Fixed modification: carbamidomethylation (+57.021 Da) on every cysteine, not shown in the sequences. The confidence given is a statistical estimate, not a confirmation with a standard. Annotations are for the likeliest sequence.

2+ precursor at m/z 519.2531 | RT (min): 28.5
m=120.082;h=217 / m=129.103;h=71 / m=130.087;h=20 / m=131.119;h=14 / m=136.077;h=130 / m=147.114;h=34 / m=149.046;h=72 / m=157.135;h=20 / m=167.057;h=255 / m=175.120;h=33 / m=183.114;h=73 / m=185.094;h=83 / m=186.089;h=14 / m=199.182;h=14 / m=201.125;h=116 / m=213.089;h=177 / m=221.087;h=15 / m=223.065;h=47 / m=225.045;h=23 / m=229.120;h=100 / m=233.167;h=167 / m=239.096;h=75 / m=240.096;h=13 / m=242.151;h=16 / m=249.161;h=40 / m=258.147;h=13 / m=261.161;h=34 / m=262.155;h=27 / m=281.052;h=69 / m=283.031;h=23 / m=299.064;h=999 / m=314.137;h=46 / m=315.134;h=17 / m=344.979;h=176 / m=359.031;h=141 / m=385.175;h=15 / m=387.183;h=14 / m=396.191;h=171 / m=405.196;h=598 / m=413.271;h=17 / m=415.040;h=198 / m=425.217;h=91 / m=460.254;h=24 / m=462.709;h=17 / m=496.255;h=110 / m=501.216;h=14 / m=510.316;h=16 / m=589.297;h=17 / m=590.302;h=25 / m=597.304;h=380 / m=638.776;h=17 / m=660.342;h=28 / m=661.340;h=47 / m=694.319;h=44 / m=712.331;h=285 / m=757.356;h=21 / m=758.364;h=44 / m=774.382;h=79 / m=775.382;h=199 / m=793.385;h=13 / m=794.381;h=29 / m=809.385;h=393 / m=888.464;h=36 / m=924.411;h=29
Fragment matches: 175.120 y1 +R, 262.155 y2 +S, 425.217 y3 +Y, 496.255 y4 +A, 597.304 y5 +T, 712.331 y6 +D, 809.385 y7 +P, 405.196 y7++, 924.411 y8 +D, 462.709 y8++, 229.120 b2 +LD, 694.319 y6-H2O, 396.191 y7-H2O++, 201.125 a2, 314.137 internal-PDT, 385.175 internal-PDTA, 136.077 immonium Y
What it could be:
#1 LDPDTAYSR: 0.99
Elemental formula: C44H68N12O17
Calculated mass: 1036.4825 Da
Intensity explained: 41%
Taxon: Homo sapiens
Order not fixed by the main ion series: none

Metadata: Sample species: Homo sapiens. Proteolytic enzyme: trypsin. Peptide fragmentation: HCD.